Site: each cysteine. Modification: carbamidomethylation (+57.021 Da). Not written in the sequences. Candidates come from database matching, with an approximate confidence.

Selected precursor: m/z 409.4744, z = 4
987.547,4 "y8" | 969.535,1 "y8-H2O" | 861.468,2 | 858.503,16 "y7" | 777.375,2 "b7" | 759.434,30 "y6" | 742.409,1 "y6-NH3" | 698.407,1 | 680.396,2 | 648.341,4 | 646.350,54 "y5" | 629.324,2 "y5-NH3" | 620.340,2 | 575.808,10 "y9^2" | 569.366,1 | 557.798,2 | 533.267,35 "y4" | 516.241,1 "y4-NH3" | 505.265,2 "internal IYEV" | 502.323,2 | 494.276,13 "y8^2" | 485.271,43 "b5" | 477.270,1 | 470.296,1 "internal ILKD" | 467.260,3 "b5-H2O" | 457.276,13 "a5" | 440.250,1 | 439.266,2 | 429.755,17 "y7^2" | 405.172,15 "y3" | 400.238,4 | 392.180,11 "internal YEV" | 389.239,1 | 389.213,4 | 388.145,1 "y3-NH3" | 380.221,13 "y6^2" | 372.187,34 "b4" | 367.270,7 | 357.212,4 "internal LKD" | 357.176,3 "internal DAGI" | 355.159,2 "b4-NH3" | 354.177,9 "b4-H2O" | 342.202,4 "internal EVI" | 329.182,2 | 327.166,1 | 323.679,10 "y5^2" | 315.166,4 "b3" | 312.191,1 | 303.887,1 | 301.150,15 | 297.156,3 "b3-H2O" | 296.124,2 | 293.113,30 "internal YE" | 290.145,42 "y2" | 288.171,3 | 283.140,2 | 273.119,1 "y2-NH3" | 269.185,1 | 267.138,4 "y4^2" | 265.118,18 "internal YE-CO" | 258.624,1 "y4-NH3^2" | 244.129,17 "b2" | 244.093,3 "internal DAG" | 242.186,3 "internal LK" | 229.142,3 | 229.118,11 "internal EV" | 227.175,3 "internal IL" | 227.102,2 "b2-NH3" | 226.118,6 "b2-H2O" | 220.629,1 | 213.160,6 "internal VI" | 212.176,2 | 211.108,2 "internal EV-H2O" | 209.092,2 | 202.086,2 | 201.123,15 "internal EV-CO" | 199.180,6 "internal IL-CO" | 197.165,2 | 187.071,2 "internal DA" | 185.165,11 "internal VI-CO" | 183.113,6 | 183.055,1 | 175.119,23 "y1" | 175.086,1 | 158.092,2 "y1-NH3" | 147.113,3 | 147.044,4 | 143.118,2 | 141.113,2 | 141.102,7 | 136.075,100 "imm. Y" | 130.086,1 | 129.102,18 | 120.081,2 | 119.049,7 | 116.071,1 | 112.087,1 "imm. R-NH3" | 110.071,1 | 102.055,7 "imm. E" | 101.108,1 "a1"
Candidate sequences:
1. KDAGIYEVILKDDR (99%)
Modified residues: none | Monoisotopic mass: 1633.8675 Da | Mass error: +0.6 ppm | Matched intensity: 83% | Taxon: Homo sapiens | Measured neutral mass: 1633.868 Da | Residues the ladder does not order: K1-D2

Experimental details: The sample was obtained from Homo sapiens. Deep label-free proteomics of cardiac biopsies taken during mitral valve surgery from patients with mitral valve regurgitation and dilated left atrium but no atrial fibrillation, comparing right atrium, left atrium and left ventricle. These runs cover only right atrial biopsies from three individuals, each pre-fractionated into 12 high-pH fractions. Sample details: material: right atrium biopsy; clinical group: mitral valve regurgitation; fraction: 9. The proteins were cleaved with trypsin. Note that the data were acquired on Q Exactive with HCD fragmentation.